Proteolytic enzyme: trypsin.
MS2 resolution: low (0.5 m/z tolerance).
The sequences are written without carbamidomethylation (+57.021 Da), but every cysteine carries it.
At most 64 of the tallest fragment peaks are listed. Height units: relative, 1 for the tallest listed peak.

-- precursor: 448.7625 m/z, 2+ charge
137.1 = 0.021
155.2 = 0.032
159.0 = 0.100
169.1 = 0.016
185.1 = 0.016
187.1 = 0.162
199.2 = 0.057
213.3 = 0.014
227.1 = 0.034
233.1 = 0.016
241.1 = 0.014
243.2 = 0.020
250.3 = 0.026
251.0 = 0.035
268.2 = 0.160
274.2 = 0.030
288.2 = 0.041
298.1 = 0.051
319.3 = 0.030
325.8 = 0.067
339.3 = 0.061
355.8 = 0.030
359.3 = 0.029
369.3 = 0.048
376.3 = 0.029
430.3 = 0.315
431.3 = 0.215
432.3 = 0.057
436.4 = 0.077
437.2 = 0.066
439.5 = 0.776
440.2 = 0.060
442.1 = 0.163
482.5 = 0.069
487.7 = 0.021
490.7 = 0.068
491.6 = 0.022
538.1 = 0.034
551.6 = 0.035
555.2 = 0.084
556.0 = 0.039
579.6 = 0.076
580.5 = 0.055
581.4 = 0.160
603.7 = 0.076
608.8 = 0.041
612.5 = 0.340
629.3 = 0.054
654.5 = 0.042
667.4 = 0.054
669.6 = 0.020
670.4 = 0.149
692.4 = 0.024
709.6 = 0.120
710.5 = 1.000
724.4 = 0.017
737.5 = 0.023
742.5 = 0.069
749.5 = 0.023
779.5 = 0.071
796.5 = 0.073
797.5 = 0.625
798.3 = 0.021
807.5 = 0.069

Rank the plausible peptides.
1) VSEEIALK(+8) (confidence 0.99)

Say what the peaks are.
155.2 y1, 159.0 a2, 169.1 b2-H2O, 187.1 b2, 250.3 y2-H2O, 268.2 y2, 288.2 a3, 298.1 b3-H2O, 339.3 y3, 439.5 precursor-H2O++, 581.4 y5, 629.3 b6, 692.4 y6-H2O, 710.5 y6, 724.4 b7-H2O, 742.5 b7, 779.5 y7-H2O, 797.5 y7, 798.3 y7 M+1

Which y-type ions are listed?
y1, y2, y3, y5, y6 and y7.